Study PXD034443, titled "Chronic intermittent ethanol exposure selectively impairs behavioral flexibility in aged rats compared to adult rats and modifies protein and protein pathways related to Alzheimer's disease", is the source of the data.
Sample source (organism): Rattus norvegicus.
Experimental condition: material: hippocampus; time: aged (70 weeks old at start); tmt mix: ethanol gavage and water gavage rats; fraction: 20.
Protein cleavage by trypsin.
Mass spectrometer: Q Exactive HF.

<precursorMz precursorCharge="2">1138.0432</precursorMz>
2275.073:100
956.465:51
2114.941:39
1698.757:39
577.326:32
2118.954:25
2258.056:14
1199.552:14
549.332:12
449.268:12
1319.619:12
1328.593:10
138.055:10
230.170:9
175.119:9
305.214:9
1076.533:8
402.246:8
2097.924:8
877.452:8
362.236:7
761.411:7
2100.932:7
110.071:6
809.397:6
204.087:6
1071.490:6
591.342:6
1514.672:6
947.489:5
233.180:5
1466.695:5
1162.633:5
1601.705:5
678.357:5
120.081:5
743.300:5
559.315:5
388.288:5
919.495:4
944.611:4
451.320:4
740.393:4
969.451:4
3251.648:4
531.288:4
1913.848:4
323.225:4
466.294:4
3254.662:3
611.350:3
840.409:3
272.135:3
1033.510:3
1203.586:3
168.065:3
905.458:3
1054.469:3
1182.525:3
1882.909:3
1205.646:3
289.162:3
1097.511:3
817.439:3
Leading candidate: [TMTpro]-GSQPSWEQDFMFEINR 99%
Modified residues: a TMTpro tag on the N-terminus
Formula: C95[13C]7H148N24[15N]2O31S
Theoretical neutral mass: 2274.0700 Da
Bonds covered: 15 of 15
Source protein: Protein unc-13 homolog A (Unc13a, Q62768)
Residues: 40-55
Organism: Rattus norvegicus
Measured neutral mass: 2274.072 Da
Residues whose order the peaks leave open: none
Fragment assignments:
2275.073:100 [prec+]
956.465:51 [y7+]
2114.941:39 [?]
1698.757:39 [y13+]
577.326:32 [b3+]
2118.954:25 [?]
2258.056:14 [?]
1199.552:14 [y9+]
549.332:12 [a3+]
449.268:12 [b2+]
1319.619:12 [b9+]
1328.593:10 [y10+]
138.055:10 [?]
230.170:9 [?]
175.119:9 [y1+]
305.214:9 [whole tag]
1076.533:8 [b7+]
402.246:8 [y3+]
2097.924:8 [?]
877.452:8 [?]
362.236:7 [b1+]
761.411:7 [b5+]
2100.932:7 [?]
110.071:6 [?]
809.397:6 [y6+]
204.087:6 [?]
1071.490:6 [y8+]
591.342:6 [?]
1514.672:6 [y11+]
947.489:5 [b6+]
233.180:5 [?]
1466.695:5 [b10+]
1162.633:5 [?]
1601.705:5 [y12+]
678.357:5 [y5+]
120.081:5 [Imm-F]
743.300:5 [int. PSWEQD]
559.315:5 [b3-H2O+]
388.288:5 [?]
919.495:4 [a6+]
944.611:4 [?]
451.320:4 [?]
740.393:4 [?]
969.451:4 [?]
3251.648:4 [?]
531.288:4 [y4+]
1913.848:4 [y15+]
323.225:4 [?]
466.294:4 [?]
3254.662:3 [?]
611.350:3 [?]
840.409:3 [?]
272.135:3 [y2-NH3+]
1033.510:3 [?]
1203.586:3 [?]
168.065:3 [?]
905.458:3 [?]
1054.469:3 [y8-NH3+]
1182.525:3 [y9-NH3+]
1882.909:3 [?]
1205.646:3 [?]
289.162:3 [y2+]
1097.511:3 [?]
817.439:3 [?]